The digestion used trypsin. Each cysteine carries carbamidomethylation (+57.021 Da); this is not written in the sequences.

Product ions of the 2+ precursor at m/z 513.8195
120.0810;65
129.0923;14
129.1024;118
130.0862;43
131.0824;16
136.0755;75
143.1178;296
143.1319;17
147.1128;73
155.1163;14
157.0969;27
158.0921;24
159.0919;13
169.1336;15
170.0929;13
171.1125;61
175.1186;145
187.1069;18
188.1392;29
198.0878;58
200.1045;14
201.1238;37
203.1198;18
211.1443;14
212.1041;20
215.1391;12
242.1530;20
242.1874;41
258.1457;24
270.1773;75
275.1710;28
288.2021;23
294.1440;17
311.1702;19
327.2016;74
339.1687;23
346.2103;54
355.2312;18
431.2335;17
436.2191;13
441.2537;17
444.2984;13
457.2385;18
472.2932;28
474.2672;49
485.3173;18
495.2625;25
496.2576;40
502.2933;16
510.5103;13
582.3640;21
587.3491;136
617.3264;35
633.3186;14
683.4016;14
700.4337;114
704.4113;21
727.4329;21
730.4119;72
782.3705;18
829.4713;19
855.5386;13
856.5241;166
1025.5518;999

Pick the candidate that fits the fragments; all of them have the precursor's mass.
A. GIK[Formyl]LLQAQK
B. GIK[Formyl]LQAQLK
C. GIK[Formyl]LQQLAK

Pick A, GIK[Formyl]LLQAQK. Matched b and y fragment ions: 9 for A, 7 for B and 7 for C.

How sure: 0.90
Interpreted peaks: 147.1128 [y1+], 275.1710 [y2+], 346.2103 [y3+], 474.2672 [y4+], 587.3491 [y5+], 700.4337 [y6+], 856.5241 [y7+], 171.1125 [b2+], 327.2016 [b3+], 129.1024 [y1-H2O+], 130.0862 [y1-NH3+], 258.1457 [y2-NH3+], 457.2385 [y4-NH3+], 683.4016 [y6-NH3+], 143.1178 [a2+], 355.2312 [int(LLQ)]